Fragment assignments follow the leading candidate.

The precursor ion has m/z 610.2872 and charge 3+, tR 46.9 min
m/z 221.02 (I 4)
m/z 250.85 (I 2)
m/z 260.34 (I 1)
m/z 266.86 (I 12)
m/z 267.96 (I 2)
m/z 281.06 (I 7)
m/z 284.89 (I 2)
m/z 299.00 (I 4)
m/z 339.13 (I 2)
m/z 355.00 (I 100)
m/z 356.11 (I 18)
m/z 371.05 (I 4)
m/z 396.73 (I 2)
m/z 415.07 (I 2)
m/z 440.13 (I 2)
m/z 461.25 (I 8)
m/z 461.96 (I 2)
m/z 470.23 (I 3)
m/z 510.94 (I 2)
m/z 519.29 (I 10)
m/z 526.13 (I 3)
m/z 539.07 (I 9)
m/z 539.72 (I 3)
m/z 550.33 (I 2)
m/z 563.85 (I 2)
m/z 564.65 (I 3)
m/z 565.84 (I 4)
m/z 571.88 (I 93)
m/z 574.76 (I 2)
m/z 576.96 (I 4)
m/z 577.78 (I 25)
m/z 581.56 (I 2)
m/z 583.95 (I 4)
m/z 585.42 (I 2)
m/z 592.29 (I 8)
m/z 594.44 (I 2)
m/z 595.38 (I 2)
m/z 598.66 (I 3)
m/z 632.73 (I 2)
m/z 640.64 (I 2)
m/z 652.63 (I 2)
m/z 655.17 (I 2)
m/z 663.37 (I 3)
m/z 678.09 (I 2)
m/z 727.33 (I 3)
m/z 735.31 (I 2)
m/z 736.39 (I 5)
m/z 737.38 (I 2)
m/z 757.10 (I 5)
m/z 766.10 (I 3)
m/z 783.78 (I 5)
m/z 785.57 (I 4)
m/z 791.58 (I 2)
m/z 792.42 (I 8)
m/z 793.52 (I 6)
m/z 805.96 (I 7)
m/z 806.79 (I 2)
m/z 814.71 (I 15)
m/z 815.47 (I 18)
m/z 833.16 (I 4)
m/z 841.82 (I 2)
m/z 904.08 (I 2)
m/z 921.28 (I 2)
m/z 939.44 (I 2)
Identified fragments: [(526.13, "y4"), (655.17, "y5"), (519.29, "y8++"), (583.95, "y9++"), (814.71, "y13++"), (663.37, "b6"), (792.42, "b7"), (396.73, "b7++"), (785.57, "b13++"), (939.44, "y8-H3PO4"), (470.23, "y8-H3PO4++"), (266.86, "b5-H2O++"), (539.07, "b10-H3PO4++"), (577.78, "parent-H3PO4+++")]
Candidate peptides:
* TVLHVLESS[Phospho]QES[Phospho]VLK (confidence 55%)
* TVLHVLES[Phospho]SQES[Phospho]VLK (confidence 40%)
Protein: HORMA domain-containing protein 1 (Hormad1, Q9D5T7) | Organism: Mus musculus

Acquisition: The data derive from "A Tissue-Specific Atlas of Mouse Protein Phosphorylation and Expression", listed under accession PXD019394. Species sampled: Mus musculus. Sample conditions: run type: fraction series; material: testis; extract: phosphopeptides, SCX-IMAC enrichment; fraction: 5. Peptides were produced with trypsin as the protease. Spectra were acquired by CID fragmentation; the instrument was LTQ Orbitrap. Fragment tolerance: 0.5 m/z.